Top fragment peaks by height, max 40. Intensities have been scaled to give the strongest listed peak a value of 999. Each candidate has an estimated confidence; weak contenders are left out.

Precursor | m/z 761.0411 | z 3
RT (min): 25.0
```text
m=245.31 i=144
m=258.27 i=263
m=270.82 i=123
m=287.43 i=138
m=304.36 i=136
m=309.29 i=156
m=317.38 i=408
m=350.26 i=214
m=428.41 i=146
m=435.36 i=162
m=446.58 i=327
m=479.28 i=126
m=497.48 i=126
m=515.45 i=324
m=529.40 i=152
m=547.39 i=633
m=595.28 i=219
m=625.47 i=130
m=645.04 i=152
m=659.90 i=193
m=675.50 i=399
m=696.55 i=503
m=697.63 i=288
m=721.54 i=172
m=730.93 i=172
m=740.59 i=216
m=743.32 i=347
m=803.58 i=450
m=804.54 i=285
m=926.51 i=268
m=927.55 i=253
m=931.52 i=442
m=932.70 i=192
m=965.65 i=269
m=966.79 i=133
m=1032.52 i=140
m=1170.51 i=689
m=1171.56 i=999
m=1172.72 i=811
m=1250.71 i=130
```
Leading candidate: VASEQPHSELGNTQQQTELGK
Conf.: confident, 99%
Elemental formula: C94H153N29O37
Matched intensity: 47%
Bond coverage: 10 of 20
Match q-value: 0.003
Taxon: Mus musculus
Peptide ends: one end was not made by the enzyme
Peaks accounted for:
258.27: b3
317.38: y3
428.41: y4-H2O
446.58: y4
497.48: b5-H2O
515.45: b5
529.40: y5-H2O
547.39: y5
595.28: b6-NH3
625.47: b12^2
675.50: y6
721.54: a7
730.93: b14-H2O^2
803.58: y7
804.54: y7 13C
931.52: y8
932.70: y8 13C
965.65: b9
966.79: b9 13C
1032.52: y9

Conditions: The sample derives from Mus musculus. Digestion was done with trypsin. The measurements used LTQ Orbitrap Elite as the mass spectrometer and CID for fragmentation. MS2 resolution: low (0.5 m/z tolerance).